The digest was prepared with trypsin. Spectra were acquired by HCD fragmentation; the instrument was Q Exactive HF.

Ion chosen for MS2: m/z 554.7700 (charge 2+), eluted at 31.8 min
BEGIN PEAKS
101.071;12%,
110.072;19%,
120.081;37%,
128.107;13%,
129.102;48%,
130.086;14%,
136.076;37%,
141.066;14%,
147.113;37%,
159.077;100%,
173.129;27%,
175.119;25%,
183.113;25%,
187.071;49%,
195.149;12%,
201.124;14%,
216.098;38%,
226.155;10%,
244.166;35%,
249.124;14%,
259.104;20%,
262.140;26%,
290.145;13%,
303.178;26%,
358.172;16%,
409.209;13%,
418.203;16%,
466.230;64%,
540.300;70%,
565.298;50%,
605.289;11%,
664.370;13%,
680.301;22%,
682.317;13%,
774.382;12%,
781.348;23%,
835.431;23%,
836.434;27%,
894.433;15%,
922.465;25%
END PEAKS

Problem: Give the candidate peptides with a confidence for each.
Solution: DASGNVVGFDK [almost certain]

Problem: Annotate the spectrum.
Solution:
mz,ion
120.081,imm F
129.102,y1-H2O
130.086,y1-NH3
147.113,y1
159.077,a2
187.071,b2
216.098,int. ASG
259.104,int. SGN
262.140,y2
358.172,int. SGNV
409.209,y3
466.230,y4
565.298,y5
664.370,y6
682.317,b8-H2O
835.431,y8
922.465,y9

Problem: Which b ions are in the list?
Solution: b2.